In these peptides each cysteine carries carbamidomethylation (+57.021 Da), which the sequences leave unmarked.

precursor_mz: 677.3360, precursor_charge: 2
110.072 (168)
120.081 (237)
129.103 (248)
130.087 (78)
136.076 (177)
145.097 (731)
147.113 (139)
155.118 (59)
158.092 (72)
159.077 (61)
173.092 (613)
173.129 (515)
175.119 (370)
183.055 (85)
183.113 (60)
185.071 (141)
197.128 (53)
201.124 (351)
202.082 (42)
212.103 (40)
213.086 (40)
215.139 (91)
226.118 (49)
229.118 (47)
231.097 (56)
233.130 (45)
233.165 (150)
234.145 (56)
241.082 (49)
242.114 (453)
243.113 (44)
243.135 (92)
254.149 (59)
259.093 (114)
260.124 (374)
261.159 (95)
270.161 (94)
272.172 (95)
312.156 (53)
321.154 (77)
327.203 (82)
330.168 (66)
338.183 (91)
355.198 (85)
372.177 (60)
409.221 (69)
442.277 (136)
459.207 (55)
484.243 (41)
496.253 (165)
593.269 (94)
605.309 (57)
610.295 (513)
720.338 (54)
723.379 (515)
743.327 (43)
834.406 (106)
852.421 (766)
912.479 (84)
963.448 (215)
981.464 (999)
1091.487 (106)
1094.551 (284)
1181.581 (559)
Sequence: TASLEEINSAYR
Probability: 99%
Calculated mass: 1352.6572 Da
Precursor error: +0.2 ppm
Cleavages seen: 10 of 11
Peak labels:
m/z 136.076: Y immonium
m/z 145.097: a2
m/z 158.092: y1-17
m/z 159.077: AS internal
m/z 173.092: b2
m/z 173.129: SL-28 internal
m/z 175.119: y1
m/z 183.113: SL-18 internal
m/z 201.124: SL internal
m/z 202.082: NS internal
m/z 215.139: LE-28 internal
m/z 231.097: EE-28 internal
m/z 241.082: EE-18 internal
m/z 242.114: b3-18
m/z 243.135: LE internal
m/z 259.093: EE internal
m/z 260.124: b3
m/z 312.156: SLE-18 internal
m/z 321.154: y2-17
m/z 330.168: SLE internal
m/z 338.183: y2
m/z 355.198: b4-18
m/z 372.177: LEE internal
m/z 409.221: y3
m/z 459.207: SLEE internal
m/z 484.243: b5-18
m/z 496.253: y4
m/z 593.269: y5-17
m/z 610.295: y5
m/z 723.379: y6
m/z 834.406: y7-18
m/z 852.421: y7
m/z 963.448: y8-18
m/z 981.464: y8
m/z 1094.551: y9
m/z 1181.581: y10

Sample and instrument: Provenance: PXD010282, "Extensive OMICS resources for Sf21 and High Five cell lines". Species in the dataset: Spodoptera frugiperda and Trichoplusia ni. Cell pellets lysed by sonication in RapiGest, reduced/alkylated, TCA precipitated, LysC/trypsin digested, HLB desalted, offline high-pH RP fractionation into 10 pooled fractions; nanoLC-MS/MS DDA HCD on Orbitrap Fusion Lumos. Sample details: strain: Sf21; material: cells; extract: tryptic peptides, high pH reversed-phase prefractionated; method: MaxQuant Andromeda peak list, HCD FTMS. For digestion, trypsin was used. Fragment peaks have been charge-reduced to 1+ wherever their charge could be determined.